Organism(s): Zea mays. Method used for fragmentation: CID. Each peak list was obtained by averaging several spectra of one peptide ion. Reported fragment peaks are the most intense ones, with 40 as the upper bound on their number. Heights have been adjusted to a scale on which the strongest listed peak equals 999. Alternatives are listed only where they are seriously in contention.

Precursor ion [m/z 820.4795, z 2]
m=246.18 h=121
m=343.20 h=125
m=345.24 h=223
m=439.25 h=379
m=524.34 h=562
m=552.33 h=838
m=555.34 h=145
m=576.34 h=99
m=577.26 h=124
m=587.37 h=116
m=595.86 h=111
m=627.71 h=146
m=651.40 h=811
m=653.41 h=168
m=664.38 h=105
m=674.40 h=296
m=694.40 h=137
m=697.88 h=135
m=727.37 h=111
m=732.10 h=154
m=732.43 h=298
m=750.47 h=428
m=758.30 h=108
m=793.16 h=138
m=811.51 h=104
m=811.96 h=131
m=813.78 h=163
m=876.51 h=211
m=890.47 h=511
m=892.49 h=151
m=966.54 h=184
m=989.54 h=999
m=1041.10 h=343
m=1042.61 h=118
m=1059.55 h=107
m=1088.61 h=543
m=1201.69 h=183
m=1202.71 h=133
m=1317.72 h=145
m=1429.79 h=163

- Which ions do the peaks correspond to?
  246.18 (y2); 345.24 (y3); 587.37 (y5); 674.40 (y6); 890.47 (y8); 989.54 (y9); 1088.61 (y10); 1201.69 (y11); 1429.79 (y13); 439.25 (b4); 552.33 (b5); 651.40 (b6); 750.47 (b7); 966.54 (b9); 524.34 (a5); 811.96 (precursor-NH3(2+)); 1202.71 (y11+i)

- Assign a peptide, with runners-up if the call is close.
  {"PLIDLVVTDSIEVVK": "99%"}

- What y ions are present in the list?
  y2, y3, y5, y6, y8, y9, y10, y11 and y13.

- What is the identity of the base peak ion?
  For m/z 989.54, the assignment is y9: the last 9 residues (VTDSIEVVK), charge 1+.

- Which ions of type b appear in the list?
  b4, b5, b6, b7 and b9.

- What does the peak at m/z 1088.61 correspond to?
  For m/z 1088.61, the assignment is y10: the last 10 residues (VVTDSIEVVK), charge 1+.